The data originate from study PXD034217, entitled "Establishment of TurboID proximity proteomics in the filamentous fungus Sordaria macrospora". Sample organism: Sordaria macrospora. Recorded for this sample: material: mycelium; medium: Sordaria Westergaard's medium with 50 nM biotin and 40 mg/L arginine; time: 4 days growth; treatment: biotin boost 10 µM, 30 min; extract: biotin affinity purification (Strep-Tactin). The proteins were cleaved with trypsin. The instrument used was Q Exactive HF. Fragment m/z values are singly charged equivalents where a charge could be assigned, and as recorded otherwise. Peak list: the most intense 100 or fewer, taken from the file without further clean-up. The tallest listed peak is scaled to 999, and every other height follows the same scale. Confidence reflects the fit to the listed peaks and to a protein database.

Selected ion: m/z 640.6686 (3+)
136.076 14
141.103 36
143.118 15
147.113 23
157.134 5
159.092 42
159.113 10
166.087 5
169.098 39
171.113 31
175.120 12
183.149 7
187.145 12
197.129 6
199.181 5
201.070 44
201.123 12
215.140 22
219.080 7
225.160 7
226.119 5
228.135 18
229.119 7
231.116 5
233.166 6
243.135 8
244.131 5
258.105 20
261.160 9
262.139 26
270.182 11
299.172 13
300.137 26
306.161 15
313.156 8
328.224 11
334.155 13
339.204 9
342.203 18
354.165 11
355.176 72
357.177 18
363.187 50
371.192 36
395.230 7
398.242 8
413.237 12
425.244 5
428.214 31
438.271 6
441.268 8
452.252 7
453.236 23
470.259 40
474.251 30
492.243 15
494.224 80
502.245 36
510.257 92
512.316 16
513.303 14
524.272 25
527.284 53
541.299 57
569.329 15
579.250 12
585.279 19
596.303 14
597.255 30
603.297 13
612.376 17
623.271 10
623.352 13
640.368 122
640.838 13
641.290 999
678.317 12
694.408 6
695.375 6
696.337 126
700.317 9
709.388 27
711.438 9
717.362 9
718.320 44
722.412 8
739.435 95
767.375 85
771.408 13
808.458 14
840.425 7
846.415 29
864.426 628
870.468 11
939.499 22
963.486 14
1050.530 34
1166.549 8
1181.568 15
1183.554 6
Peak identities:
ion	m/z
int PA-CO	141.103
a2	143.118
y1	147.113
immonium W	159.092
int PA	169.098
b2	171.113
int VP	197.129
int MS-H2O	201.070
int EL-CO	215.140
int MS	219.080
int VQ	228.135
int VM	231.116
int EL	243.135
y2-H2O	244.131
y2	262.139
b3	270.182
int AVQ	299.172
int WF-CO	306.161
int WF	334.155
int ELV	342.203
int PAW	355.176
int VQE	357.177
y3	363.187
int QEL	371.192
b4	398.242
int AVQE	428.214
int VQEL	470.259
y4-H2O	492.243
int PAWF	502.245
y4	510.257
b5	527.284
int PAWFT	603.297
y5	696.337
a7	711.438
int PAWFTD	718.320
b7-NH3	722.412
b7	739.435
y6	767.375
y7-H2O	846.415
y7	864.426
b8	870.468
b9-H2O	939.499
y8	963.486
y9	1050.530
y10	1181.568
Likeliest peptide: VAVQELVMSVPAWFTDK
Assignment confidence: 99%
Also possible: none
Modified residues: none
Theoretical neutral mass: 1918.9863 Da
Error: -1.2 ppm
Matched intensity: 51%
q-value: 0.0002
Protein's organism: Sordaria macrospora